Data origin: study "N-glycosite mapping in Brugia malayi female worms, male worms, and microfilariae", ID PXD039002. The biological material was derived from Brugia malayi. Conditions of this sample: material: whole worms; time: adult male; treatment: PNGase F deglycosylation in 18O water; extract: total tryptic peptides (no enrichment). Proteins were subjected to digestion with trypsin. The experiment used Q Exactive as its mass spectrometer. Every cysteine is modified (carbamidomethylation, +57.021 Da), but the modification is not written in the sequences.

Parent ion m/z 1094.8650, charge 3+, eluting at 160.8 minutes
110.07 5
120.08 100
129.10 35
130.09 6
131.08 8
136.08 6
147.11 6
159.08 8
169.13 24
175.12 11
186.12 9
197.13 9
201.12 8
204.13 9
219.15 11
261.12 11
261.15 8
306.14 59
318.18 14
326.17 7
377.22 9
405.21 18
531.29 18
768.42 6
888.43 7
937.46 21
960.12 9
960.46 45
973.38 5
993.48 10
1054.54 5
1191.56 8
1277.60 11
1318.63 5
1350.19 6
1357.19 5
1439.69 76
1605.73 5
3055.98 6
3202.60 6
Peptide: SAFVPVEATGGLGTRPAELDIDIDDDYFGGGK
Certainty: 0.90
Bonds covered: 8 of 31; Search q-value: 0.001; Protein match: Bm6563 (Bm6563, A0A4E9F1V4); Taxon: Brugia malayi; Stretches of unproven order: S1-A2, P5-I23, D24-F28
Peak annotations:
y1	147.11
y2	204.13
y3	261.15
y3^2+	131.08
y4	318.18
y9	973.38
y28^2+	1439.69
b2	159.08
b3	306.14
b4	405.21
y1-H2O	129.10
y1-NH3	130.09
y2-H2O	186.12
a4	377.22
int. VP-CO	169.13
int. VP	197.13
int. PVE	326.17
immonium F	120.08
immonium Y	136.08